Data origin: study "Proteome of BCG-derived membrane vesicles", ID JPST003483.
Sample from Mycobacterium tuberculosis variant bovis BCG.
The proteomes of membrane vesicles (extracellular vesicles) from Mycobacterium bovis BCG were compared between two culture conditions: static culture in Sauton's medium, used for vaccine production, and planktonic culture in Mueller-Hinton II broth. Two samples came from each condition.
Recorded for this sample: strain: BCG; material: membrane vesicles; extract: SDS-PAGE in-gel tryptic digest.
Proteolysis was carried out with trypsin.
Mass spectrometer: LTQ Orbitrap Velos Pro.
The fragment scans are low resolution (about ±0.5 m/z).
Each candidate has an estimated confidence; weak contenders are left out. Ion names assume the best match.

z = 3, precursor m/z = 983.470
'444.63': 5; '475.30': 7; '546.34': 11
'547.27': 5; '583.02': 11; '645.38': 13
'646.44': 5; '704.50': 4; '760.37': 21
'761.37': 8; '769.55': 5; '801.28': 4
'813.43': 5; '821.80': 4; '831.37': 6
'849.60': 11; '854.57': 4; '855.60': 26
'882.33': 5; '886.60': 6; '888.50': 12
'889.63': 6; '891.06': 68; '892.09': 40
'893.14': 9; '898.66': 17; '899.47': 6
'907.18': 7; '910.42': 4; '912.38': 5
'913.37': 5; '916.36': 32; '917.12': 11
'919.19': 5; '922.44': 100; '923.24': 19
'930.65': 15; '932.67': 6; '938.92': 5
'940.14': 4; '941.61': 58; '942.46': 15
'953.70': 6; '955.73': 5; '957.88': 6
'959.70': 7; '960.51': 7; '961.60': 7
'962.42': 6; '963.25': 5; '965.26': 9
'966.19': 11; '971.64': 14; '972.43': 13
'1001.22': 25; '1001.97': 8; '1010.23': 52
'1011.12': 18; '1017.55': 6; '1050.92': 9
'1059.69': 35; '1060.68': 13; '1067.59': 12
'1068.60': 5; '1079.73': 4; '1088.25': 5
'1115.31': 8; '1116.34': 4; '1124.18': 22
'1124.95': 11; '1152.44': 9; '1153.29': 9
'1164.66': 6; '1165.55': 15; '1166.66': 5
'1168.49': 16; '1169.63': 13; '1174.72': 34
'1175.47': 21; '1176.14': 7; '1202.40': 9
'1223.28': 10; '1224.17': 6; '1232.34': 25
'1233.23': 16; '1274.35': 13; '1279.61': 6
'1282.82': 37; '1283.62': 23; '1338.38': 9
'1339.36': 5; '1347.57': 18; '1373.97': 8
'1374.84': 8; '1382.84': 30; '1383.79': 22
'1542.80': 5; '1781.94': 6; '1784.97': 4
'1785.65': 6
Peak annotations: y4 475.30 | y5 546.34 | y5+i 547.27 | y10²⁺ 583.02 | y6 645.38 | y6+i 646.44 | y12²⁺ 704.50 | y7 760.37 | y7+i 761.37 | b8-H2O 813.43 | b8 831.37 | y22³⁺ 855.60 | y8 888.50 | y8+i 889.63 | y15²⁺ 891.06 | y23³⁺ 898.66 | b9-H2O 912.38 | y24³⁺ 922.44 | y16²⁺ 941.61 | y17-H2O²⁺ 1001.22 | y17²⁺ 1010.23 | y9 1017.55 | y18²⁺ 1059.69 | b10 1067.59 | b10+i 1068.60 | y19²⁺ 1124.18 | b20²⁺ 1152.44 | y10 1164.66 | y20-H2O²⁺ 1165.55 | b11 1168.49 | b11+i 1169.63 | y20²⁺ 1174.72 | b21²⁺ 1202.40 | y21-H2O²⁺ 1223.28 | y21²⁺ 1232.34 | y11 1279.61 | y22²⁺ 1282.82 | y23²⁺ 1347.57 | y24²⁺ 1382.84 | b16 1784.97
Candidate: AIAETDTEVHTPFEQDFEKDVAATQR
Estimated confidence: 0.99
Lower-ranked matches: none
Chemical formula: C127H194N34O47 | Calculated mass: 2947.3836 Da | Intensity explained: 57% | Backbone bonds with an ion: 19 of 25 | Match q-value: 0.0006 | Protein match: Putative isocitrate lyase subunit A (aceAa, O07718) | Order not shown by the fragments: A1-I2, P12-E14, A23-R26